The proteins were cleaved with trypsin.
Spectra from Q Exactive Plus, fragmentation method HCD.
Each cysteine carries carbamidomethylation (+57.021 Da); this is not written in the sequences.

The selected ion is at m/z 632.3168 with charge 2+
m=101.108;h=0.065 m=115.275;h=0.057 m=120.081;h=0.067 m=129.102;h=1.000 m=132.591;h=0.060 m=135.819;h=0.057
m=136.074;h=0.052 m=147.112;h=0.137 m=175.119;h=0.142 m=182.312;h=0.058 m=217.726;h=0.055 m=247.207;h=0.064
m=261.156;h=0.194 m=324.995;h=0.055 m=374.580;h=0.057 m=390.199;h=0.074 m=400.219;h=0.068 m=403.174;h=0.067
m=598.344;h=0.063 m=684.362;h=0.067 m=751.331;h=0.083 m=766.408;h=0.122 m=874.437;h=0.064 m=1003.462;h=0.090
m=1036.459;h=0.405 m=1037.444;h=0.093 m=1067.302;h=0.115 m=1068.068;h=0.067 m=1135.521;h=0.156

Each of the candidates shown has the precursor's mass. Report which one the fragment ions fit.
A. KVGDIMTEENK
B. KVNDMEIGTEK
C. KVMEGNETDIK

Candidate A. The matched b and y ions number 9 for A, 3 for B and 3 for C.

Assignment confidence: 99%
Identified fragments: 101.108 = a1, 129.102 = y1-H2O, 147.112 = y1, 261.156 = y2, 390.199 = y3, 400.219 = b4, 751.331 = y6, 874.437 = b8, 1003.462 = b9, 1036.459 = y9, 1135.521 = y10